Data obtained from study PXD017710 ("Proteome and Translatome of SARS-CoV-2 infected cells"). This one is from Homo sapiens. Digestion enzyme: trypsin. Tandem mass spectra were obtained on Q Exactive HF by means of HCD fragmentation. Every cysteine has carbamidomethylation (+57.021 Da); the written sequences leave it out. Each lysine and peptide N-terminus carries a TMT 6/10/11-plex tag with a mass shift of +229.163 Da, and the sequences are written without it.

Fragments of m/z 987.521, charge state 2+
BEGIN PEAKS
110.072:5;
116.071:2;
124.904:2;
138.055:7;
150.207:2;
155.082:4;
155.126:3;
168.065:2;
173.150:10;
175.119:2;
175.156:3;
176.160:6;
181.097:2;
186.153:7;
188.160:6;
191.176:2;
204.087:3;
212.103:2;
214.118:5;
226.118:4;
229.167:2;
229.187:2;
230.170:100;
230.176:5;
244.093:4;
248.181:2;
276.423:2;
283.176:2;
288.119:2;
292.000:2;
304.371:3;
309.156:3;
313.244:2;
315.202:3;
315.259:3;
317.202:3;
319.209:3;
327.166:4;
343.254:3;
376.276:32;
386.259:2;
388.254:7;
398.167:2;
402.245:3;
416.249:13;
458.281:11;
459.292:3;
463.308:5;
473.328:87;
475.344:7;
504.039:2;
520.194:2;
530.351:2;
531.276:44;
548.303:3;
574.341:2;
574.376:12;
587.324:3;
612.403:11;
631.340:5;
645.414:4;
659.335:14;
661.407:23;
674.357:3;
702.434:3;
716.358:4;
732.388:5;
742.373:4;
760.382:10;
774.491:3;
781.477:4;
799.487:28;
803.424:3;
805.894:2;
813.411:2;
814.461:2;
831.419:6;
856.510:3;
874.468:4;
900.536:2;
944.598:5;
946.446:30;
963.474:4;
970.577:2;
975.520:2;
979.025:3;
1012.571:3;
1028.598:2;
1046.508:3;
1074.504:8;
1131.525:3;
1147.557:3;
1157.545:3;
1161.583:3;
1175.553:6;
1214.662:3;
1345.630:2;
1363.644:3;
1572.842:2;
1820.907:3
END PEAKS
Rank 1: WDQTADQTPGATPK [99%]
PTMs: only the fixed ones
Molecular formula: C81[13C]8H138N20[15N]2O28
Intensity explained: 66%
Cleavages seen: 13 of 13
Organism: Homo sapiens
Neutral mass: 1973.027 Da
Ions assigned:
155.082	int PG
226.118	int PGA
230.170	whole tag
244.093	int DQ
288.119	int TAD
309.156	int QTP-H2O
327.166	int QTP
376.276	y1
388.254	a1
416.249	b1
473.328	y2
531.276	b2
574.376	y3
631.340	a3
645.414	y4
659.335	b3
702.434	y5
732.388	a4
742.373	b4-H2O
760.382	b4
781.477	y6-H2O
799.487	y6
803.424	a5
813.411	b5-H2O
831.419	b5
900.536	y7
946.446	b6
1028.598	y8
1046.508	a7
1074.504	b7
1147.557	a8
1157.545	b8-H2O
1175.553	b8
1214.662	y10